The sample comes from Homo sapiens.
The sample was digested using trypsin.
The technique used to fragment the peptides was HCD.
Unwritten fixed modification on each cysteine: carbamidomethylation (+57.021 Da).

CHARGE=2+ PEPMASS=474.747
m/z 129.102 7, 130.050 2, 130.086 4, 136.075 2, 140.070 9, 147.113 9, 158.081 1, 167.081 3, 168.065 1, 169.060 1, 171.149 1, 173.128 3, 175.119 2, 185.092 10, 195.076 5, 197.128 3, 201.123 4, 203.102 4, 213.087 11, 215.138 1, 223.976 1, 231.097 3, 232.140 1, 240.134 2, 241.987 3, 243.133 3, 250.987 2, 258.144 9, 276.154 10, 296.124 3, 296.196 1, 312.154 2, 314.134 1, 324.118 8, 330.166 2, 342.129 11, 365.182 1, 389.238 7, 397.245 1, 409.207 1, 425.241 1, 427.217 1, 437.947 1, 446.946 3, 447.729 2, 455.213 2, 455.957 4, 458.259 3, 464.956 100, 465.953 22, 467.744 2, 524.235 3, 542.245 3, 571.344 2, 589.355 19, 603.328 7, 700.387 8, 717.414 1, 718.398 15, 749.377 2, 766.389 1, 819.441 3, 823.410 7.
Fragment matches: y1-18 (129.102); y1-17 (130.086); y1 (147.113); a2 (203.102); b2-18 (213.087); b2 (231.097); y2-18 (258.144); y2 (276.154); int(ELS-18) (312.154); int(ELS) (330.166); b3-18 (342.129); y3 (389.238); b4-18 (455.213); y4-18 (458.259); b5-18 (542.245); y5-18 (571.344); y5 (589.355); y6-18 (700.387); y6 (718.398); y7 (819.441)
Rank 1: ETELSLQ(deam)K
Confidence: 99%
PTMs: deamidation on Q7
Molecular formula: C40H69N9O17
Monoisotopic mass: 947.4811 Da
Bond coverage: 6 of 7
Protein: Tripartite motif-containing protein 29 (TRIM29, Q14134)
Residues: 268-275
Species: Homo sapiens